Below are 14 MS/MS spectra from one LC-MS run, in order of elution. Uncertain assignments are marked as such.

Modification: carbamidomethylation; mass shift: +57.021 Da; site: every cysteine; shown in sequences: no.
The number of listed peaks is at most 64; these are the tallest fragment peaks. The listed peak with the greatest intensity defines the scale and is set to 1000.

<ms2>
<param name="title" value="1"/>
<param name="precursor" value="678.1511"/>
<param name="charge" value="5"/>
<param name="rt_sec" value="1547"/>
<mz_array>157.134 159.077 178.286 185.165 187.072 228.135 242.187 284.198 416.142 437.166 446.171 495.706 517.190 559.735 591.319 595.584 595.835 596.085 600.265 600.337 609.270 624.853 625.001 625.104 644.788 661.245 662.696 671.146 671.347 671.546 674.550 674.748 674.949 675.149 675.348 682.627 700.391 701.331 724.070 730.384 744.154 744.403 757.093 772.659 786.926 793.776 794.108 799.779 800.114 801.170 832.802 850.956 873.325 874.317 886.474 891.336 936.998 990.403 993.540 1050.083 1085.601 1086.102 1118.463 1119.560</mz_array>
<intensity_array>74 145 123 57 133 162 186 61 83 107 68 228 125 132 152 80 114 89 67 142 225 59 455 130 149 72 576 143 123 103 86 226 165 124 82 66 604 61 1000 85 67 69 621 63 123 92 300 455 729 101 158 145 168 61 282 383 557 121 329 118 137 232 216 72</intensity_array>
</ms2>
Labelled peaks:
730.38  y12++
786.93  y13++ +I
850.96  y14++ +Q
886.47  y15++ +A
591.32  y15+++
937.00  y16++ +T
625.00  y16+++
993.54  y17++ +L
662.70  y17+++
1050.08  y18++ +L
700.39  y18+++
1085.60  y19++ +A
724.07  y19+++
757.09  y20+++ +V
799.78  y21+++ +Q
832.80  y22+++ +V
187.07  b2+ +DA
416.14  b4+ +ND
517.19  b5+ +T
661.25  b7+ +GS
891.34  b9+ +TE
990.40  b10+ +V
1118.46  b11+ +Q
873.33  b9-H2O+
874.32  b9-NH3+
159.08  a2+
674.55  prec-H2O^5
674.75  prec-NH3^5
228.14  int VQ
284.20  int VAL
674.95  prec-NH3^5 isotope
675.15  prec-NH3^5 2nd isotope
675.35  prec-NH3^5 3rd isotope
800.11  y21+++ isotope
1086.10  y19++ isotope
Match: DANDTGSTEVQVALLTAQINHLQGHFAE[Methyl]HKK
Certainty: 0.70
Other contenders: DANDTGSTEVQVALLTAQINHLQGHFAEHK[Methyl]K (confidence 0.15)
Same sequence; the site is what is uncertain.
Species: Escherichia coli

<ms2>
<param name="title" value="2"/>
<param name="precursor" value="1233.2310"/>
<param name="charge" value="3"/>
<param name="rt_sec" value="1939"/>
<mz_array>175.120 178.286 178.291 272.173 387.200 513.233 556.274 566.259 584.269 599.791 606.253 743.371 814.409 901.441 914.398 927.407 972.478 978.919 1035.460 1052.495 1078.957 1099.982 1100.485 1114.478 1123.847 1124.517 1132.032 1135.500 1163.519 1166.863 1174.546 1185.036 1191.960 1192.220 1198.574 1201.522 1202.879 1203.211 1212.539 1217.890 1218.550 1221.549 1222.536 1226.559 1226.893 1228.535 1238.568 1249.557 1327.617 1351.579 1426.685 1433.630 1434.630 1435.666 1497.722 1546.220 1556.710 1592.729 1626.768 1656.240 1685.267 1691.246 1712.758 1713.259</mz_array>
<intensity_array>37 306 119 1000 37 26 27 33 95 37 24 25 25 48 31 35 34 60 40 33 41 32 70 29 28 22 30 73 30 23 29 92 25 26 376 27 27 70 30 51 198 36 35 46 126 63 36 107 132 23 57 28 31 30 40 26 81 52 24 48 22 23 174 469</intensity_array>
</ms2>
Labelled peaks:
175.12  y1+ +R
272.17  y2+ +P
387.20  y3+ +D
743.37  y6+ +EQV
814.41  y7+ +A
901.44  y8+ +S
972.48  y9+ +A
1198.57  y11+ +PE
599.79  y11++
1327.62  y12+ +E
1426.69  y13+ +V
1497.72  y14+ +A
1626.77  y15+ +E
1132.03  y20++
1201.52  y21++ +D[Cation:Al]
513.23  b5+
584.27  b6+ +A
1052.50  b10+
1656.24  b30++
566.26  b6-H2O+
1035.46  b10-NH3+
1433.63  b26-H2O++
556.27  a6+
Match: TPEGQAPEEIIMDQHEEIEAVEPEASAEQVDPR plus an aluminium ion in place of three protons (+23.958 Da), site not determined
Certainty: 0.90
Species: Escherichia coli

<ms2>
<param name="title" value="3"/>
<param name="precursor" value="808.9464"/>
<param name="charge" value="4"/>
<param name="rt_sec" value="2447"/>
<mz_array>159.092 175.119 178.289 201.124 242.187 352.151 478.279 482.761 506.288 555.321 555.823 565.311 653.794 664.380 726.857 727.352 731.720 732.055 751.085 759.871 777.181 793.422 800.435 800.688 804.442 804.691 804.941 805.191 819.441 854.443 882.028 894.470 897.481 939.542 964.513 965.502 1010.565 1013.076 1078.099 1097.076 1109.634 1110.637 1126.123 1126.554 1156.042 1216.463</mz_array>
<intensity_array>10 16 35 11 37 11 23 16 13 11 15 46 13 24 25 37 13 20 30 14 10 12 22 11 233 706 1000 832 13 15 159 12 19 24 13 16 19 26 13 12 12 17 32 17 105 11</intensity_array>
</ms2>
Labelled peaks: none
Match: no peptide assigned

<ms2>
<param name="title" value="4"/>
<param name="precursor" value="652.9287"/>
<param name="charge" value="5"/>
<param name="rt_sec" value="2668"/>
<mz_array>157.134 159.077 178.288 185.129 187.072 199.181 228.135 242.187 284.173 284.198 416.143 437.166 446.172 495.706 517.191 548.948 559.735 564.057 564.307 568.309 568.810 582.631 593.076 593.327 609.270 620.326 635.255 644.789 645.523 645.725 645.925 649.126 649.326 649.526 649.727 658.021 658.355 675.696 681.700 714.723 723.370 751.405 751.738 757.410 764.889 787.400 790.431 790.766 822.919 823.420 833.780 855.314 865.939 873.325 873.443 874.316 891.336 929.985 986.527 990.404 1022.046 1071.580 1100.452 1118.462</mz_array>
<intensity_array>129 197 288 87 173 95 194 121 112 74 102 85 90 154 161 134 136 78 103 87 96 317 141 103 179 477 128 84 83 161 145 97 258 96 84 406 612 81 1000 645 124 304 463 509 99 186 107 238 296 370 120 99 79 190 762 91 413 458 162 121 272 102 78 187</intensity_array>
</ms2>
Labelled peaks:
284.17  y2+ +HK
823.42  y14++
658.36  y17+++ +LLT
790.77  y21+++
833.78  y22+++ +E
187.07  b2+ +DA
416.14  b4+ +ND
517.19  b5+ +T
891.34  b9+
990.40  b10+ +V
1118.46  b11+ +Q
873.33  b9-H2O+
874.32  b9-NH3+
1100.45  b11-H2O+
159.08  a2+
649.33  prec-H2O^5
649.53  prec-NH3^5
284.20  int VAL
649.73  prec-NH3^5 isotope
Match: DANDTGSTEVQVALLTAQINHLQGH[Oxidation]FAEHK
Certainty: 0.15
Other contenders: DANDTGSTEVQVALLTAQINH[Oxidation]LQGHFAEHK (confidence 0.15)
Same sequence; the site is what is uncertain.

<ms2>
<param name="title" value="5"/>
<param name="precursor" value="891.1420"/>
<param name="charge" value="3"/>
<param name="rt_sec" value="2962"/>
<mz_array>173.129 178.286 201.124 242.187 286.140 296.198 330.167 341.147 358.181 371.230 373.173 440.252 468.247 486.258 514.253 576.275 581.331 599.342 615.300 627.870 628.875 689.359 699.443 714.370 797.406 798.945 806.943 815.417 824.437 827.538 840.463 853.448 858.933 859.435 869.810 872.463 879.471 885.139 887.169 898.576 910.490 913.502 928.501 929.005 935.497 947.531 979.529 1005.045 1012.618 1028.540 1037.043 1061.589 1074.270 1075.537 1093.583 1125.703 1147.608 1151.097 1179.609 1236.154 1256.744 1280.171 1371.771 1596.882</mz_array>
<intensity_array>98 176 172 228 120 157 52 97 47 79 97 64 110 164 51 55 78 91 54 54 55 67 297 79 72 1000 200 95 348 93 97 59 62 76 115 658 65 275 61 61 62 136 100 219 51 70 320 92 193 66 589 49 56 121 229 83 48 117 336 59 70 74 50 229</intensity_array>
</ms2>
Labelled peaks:
699.44  y7+
827.54  y8+ +K
898.58  y9+ +A
1012.62  y10+ +N
1125.70  y11+ +I
1256.74  y12+ +M
628.88  y12++
1371.77  y13+ +D
1596.88  y15+ +PQ
798.95  y15++
872.46  y16++ +M[Oxidation]
929.01  y17++ +L
979.53  y18++ +T
1037.04  y19++ +D
1093.58  y20++ +L
1151.10  y21++ +D
1179.61  y22++ +G
1236.15  y23++ +L
824.44  y23+++
853.45  y24+++ +S
201.12  b2+ +LS
371.23  b4+ +LG
486.26  b5+ +D
599.34  b6+ +L
714.37  b7+ +D
815.42  b8+ +T
928.50  b9+ +L
1075.54  b10+ +M[Oxidation]
242.19  y2-H2O+
840.46  y16-CH4SO++
947.53  y18-CH4SO++
1005.05  y19-CH4SO++
1061.59  y20-CH4SO++
1147.61  y22-CH4SO++
296.20  b3-H2O+
468.25  b5-H2O+
581.33  b6-H2O+
797.41  b8-H2O+
910.49  b9-H2O+
173.13  a2+
869.81  prec-CH4SO+++
885.14  prec-H2O+++
286.14  int LGD
330.17  int LDT
341.15  int PQD
358.18  int LM[Oxidation]P
373.17  int SLGD
440.25  int PISAA
Match: LSLGDLDTLM[Oxidation]PQDMINAKPISAAVK[Methyl]
Certainty: 0.50

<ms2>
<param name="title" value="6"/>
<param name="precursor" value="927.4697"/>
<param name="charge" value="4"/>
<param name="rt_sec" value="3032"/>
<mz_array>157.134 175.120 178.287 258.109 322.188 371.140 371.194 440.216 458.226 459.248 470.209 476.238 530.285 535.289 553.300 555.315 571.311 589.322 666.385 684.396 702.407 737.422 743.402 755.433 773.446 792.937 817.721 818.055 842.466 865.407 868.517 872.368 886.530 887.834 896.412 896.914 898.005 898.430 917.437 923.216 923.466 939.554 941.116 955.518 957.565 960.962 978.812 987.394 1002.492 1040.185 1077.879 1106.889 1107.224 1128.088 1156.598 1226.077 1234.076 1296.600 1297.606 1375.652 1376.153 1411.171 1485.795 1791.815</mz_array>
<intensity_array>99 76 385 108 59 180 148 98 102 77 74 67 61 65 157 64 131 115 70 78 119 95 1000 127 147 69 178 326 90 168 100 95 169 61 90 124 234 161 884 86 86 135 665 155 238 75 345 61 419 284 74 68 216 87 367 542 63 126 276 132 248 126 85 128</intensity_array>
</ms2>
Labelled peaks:
175.12  y1+ +R
322.19  y2+ +F
459.25  y3+ +H
530.29  y4+ +A
842.47  y7+ +AQL
1791.82  y15+
896.41  y15++
1226.08  y20++
817.72  y20+++
1297.61  y21++ +E[Methyl]
865.41  y21+++
898.43  y22+++ +V
1375.65  y23++ +G
917.44  y23+++
1411.17  y24++ +A
941.12  y24+++
978.81  y25+++ +I
1002.49  y26+++ +A
1040.19  y27+++ +L
1077.88  y28+++ +I
1106.89  y29+++ +S
476.24  b5+
589.32  b6+ +I
702.41  b7+ +L
773.45  b8+ +A
886.53  b9+ +I
957.57  b10+ +A
258.11  b3-H2O+
371.19  b4-H2O+
458.23  b5-H2O+
571.31  b6-H2O+
684.40  b7-H2O+
755.43  b8-H2O+
868.52  b9-H2O+
939.55  b10-H2O+
923.22  prec-NH3++++
818.06  y20+++ isotope
896.91  y15++ isotope
923.47  prec-NH3++++ isotope
1107.22  y29+++ isotope
1376.15  y23++ isotope
Match: TSSLSILAIAGVE[Methyl]PYQE[Methyl]KPGEEYMNEAQLAHFR
Certainty: 0.75
Other contenders: TSSLSILAIAGVE[Methyl]PYQEK[Methyl]PGEEYMNEAQLAHFR (confidence 0.15)
Same sequence; the site is what is uncertain.
Species: Escherichia coli

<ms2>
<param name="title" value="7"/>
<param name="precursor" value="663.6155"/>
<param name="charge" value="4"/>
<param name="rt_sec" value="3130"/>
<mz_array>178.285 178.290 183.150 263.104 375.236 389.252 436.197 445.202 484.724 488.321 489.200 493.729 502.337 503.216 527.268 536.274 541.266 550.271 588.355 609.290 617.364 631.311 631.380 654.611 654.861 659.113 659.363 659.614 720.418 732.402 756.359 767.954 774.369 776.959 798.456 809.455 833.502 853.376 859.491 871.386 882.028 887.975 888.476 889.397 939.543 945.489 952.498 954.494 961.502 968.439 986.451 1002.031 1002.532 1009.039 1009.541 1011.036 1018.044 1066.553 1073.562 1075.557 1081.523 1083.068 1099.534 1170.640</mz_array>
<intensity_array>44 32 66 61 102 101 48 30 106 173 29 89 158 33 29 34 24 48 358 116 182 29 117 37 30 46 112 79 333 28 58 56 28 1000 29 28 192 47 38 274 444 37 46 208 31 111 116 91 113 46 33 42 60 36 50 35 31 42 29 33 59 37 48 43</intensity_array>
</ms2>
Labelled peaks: none
Match: unknown

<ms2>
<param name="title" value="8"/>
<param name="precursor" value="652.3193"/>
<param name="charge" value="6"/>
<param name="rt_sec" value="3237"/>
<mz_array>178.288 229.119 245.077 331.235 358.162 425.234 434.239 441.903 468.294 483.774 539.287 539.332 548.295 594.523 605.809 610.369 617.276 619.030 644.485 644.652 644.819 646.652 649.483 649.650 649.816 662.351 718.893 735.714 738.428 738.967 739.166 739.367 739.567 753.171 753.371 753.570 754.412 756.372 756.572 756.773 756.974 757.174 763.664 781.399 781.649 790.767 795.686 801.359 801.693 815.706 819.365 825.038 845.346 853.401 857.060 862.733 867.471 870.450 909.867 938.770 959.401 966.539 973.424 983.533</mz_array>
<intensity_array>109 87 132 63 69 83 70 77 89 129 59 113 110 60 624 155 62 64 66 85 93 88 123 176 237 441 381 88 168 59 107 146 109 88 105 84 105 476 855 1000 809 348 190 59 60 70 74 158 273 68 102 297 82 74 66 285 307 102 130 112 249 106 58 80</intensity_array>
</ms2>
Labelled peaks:
331.24  y3+ +ALK
468.29  y4+ +H
539.33  y5+ +A
610.37  y6+ +A
738.43  y7+ +Q
867.47  y8+ +E
434.24  y8++
966.54  y9+ +V
483.77  y9++
548.30  y10++ +E
605.81  y11++ +D
662.35  y12++ +L
441.90  y12+++
718.89  y13++ +L
754.41  y14++ +A
845.35  b14++
909.87  b15++ +E
959.40  b16++ +V
763.66  b19+++ +KEN
801.36  b20+++ +L
825.04  b21+++ +A
862.73  b22+++ +L
938.77  b24+++ +LD
425.23  y8-H2O++
539.29  y10-H2O++
649.48  prec-NH3^6
229.12  int EV
245.08  int DE
358.16  int EEV
649.65  prec-NH3^6 isotope
649.82  prec-NH3^6 2nd isotope
801.69  b20+++ isotope
Match: MSM[Oxidation]GHEVVGHW[Dioxidation]FNEEVKENLALLDEVEQAAHALK
Certainty: 0.20
Other contenders: M[Oxidation]SMGHEVVGHW[Dioxidation]FNEEVKENLALLDEVEQAAHALK (confidence 0.10)
Same sequence; the site is what is uncertain.

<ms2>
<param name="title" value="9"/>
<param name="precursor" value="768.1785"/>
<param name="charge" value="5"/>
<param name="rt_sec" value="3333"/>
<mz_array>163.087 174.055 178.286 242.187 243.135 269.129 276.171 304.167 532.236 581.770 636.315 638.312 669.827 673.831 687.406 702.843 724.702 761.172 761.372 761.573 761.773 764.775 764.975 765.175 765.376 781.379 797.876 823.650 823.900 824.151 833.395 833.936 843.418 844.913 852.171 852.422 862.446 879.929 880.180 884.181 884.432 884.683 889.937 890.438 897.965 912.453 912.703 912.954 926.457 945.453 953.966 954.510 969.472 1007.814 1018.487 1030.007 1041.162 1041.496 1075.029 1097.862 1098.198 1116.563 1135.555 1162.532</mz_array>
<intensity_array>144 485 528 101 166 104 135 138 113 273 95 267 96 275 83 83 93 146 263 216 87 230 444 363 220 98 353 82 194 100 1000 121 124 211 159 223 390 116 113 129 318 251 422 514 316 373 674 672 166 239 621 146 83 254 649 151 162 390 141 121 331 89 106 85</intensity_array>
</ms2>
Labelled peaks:
797.88  y12++
833.40  y13++ +A
889.94  y14++ +L
953.97  y15++ +Q
636.32  y15+++
1018.49  y16++ +E
1075.03  y17++ +L
1041.16  y25+++
1097.86  y27+++ +GL
1135.56  y28+++ +L
304.17  b2+ +W[Trp->Kynurenin]L
844.91  b14++
1030.01  b17++ +LEQ
945.45  y15-NH3++
163.09  a1+
276.17  a2+
764.78  prec-NH3^5
764.98  prec-NH3^5 isotope
765.18  prec-NH3^5 2nd isotope
765.38  prec-NH3^5 3rd isotope
890.44  y14++ isotope
1041.50  y25+++ isotope
1098.20  y27+++ isotope
Match: W[Trp->Kynurenin]LELGLTDEEKQNQLEQLAEQYDELKHEFEK
Certainty: 0.40

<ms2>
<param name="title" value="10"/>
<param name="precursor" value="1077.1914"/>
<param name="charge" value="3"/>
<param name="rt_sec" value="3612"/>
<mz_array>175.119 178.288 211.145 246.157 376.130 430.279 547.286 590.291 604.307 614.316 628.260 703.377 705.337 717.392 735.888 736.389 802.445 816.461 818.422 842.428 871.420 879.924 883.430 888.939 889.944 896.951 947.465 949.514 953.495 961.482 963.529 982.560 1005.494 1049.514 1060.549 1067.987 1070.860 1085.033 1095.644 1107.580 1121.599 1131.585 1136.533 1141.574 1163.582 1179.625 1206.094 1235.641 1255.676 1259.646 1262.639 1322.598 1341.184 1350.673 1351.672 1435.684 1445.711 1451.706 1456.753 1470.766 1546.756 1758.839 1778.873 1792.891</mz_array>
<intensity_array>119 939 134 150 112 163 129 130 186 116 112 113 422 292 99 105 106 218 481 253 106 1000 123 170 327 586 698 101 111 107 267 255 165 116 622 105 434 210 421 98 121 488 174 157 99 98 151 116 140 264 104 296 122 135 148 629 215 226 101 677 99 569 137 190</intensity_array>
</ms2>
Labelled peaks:
175.12  y1+ +R
590.29  y5+
703.38  y6+ +I
802.45  y7+ +V
949.51  y8+ +F
1107.58  y10+ +GT
614.32  b5+
842.43  b7+ +EV
1005.49  b8+ +Y
1136.53  b9+ +M
1322.60  b11+ +GE
1435.68  b12+ +I
947.47  b16++
888.94  y16-H2O++
Match: DIKEQEVYMGEIPLM[Oxidation]TDNGTFVINGTE[Methyl]R
Certainty: 0.35

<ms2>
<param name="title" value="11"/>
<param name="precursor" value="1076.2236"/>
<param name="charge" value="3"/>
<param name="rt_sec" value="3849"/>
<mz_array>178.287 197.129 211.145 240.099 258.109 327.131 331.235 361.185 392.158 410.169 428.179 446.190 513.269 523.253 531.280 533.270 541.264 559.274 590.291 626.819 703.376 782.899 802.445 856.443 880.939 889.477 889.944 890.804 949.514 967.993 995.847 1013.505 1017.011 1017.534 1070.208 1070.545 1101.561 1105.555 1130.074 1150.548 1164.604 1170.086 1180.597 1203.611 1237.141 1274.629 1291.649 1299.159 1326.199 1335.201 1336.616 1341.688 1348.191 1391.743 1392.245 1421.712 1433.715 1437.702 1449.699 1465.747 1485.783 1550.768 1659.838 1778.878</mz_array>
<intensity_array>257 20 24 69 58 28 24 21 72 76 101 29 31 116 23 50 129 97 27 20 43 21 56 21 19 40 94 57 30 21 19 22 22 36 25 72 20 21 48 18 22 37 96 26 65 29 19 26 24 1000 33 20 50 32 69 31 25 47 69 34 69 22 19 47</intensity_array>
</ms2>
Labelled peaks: none
Match: no confident match

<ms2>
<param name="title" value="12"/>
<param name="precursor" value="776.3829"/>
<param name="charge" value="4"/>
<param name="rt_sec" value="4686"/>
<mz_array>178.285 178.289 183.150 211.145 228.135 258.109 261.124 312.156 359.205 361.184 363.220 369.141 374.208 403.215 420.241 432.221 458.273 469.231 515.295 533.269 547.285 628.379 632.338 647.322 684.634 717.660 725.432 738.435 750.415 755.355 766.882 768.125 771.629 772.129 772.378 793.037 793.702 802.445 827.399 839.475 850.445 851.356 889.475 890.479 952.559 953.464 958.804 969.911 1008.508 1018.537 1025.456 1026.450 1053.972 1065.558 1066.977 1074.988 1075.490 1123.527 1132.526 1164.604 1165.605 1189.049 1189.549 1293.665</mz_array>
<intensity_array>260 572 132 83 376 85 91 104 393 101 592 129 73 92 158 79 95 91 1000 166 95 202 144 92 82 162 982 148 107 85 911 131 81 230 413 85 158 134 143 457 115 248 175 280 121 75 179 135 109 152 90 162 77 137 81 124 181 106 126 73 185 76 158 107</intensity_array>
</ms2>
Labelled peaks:
359.21  y3+ +PSR
458.27  y4+ +V
515.30  y5+ +G
628.38  y6+ +L
725.43  y7+ +P
363.22  y7++
839.48  y8+ +N
420.24  y8++
952.56  y9+ +L
738.44  y14++
228.14  b2+ +IN
851.36  b7+
772.13  prec-NH3++++
312.16  int PVD
772.38  prec-NH3++++ isotope
Match: INPIEDM[Oxidation]PYDENGTPVDIVLNPLGVPSR with a sodium ion in place of a proton (+21.982 Da); the site is not settled
Certainty: 0.40

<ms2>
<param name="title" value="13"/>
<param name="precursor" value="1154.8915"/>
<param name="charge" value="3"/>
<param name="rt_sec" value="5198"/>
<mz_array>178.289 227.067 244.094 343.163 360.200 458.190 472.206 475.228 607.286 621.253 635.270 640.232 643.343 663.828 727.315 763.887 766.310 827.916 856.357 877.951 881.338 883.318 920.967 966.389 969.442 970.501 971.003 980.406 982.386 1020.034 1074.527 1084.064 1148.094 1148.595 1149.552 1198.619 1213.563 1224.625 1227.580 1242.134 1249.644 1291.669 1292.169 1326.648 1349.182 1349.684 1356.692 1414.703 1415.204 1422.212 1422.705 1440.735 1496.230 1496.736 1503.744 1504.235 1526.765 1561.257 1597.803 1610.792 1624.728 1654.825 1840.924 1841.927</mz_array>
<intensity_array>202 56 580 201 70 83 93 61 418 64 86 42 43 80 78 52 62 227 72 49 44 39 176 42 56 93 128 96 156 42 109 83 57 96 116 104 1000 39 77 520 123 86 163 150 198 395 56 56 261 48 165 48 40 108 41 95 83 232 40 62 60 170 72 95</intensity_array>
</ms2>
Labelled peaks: none
Match: no peptide assigned

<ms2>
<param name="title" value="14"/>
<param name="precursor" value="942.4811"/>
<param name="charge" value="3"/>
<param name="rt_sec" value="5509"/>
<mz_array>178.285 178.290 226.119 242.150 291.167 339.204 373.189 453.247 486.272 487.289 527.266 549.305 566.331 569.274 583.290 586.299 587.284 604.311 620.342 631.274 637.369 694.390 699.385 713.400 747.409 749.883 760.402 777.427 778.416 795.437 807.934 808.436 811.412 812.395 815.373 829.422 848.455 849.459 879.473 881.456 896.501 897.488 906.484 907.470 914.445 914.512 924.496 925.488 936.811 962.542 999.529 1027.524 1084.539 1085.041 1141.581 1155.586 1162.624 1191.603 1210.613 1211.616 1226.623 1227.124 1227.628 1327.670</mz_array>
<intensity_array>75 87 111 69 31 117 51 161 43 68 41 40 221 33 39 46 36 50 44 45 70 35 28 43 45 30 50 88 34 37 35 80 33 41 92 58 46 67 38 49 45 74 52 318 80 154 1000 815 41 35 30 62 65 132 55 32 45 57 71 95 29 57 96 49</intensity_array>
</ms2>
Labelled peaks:
815.37  y7+
914.45  y8+ +V
1027.52  y9+ +L
1155.59  y10+ +Q
1226.62  y11+ +A
1327.67  y12+ +T
1084.54  y19++
1191.60  y21++ +TI
1227.12  y22++ +A
242.15  b3+ +LGA
373.19  b4+ +M
999.53  b10+
527.27  b6-H2O+
1210.61  b12-NH3+
936.81  prec-NH3+++
1085.04  y19++ isotope
1211.62  b12-NH3+ isotope
1227.63  y22++ isotope
Match: LGAMATINQVIDQE[Methyl]TAQLVAEE[Methyl]MGHK
Certainty: 0.15
Other contenders: LGAMATINQVIDQE[Methyl]TAQLVAE[Methyl]EMGHK (confidence 0.15)
Same sequence; the site is what is uncertain.

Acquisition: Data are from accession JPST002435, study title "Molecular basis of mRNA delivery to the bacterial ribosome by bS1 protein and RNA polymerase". The sample was sourced from Escherichia coli. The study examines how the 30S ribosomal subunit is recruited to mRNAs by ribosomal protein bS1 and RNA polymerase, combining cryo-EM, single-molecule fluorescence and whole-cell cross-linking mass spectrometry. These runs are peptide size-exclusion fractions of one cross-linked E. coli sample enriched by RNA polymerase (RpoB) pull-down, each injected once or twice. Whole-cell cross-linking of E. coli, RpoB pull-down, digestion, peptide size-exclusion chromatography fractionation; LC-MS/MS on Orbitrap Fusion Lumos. Experimental condition: fraction: peptide SEC fraction 6. Peptides were generated by digestion with trypsin. Run on Orbitrap Fusion Lumos, fragmented with HCD.